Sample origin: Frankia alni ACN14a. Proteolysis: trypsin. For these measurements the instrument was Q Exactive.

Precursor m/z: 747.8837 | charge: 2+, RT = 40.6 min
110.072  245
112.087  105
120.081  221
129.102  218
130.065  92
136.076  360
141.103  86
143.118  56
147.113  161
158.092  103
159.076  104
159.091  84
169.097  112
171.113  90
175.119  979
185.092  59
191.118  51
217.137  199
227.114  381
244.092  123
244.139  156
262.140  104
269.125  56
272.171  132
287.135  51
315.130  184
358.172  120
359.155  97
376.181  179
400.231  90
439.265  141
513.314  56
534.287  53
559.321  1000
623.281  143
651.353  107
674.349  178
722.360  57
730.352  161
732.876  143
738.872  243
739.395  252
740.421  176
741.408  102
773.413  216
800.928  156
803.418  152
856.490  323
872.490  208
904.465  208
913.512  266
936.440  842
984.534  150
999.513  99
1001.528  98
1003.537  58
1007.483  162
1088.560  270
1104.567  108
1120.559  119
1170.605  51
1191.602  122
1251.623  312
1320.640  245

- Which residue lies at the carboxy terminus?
  Arginine [R].

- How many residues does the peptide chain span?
  Residues: 13.

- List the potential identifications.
  SRYSEVVDALAER
Certainty: very strong

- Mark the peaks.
  175.12 y1+, 559.32 y5+, 674.35 y6+, 773.41 y7+, 872.49 y8+, 1001.53 y9+, 1088.56 y10+, 1251.62 y11+, 244.14 b2+, 623.28 b5+, 936.44 b8+, 1007.48 b9+, 1120.56 b10+, 1191.60 b11+, 1320.64 b12+, 158.09 y1-NH3+, 287.14 y2-NH3+, 358.17 y3-NH3+, 227.11 b2-NH3+, 738.87 precursor-H2O++, 112.09 immonium R-NH3, 136.08 immonium Y

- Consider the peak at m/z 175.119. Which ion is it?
  At m/z 175.119 the ion is y1+, which denotes the last residue (R), charge 1+.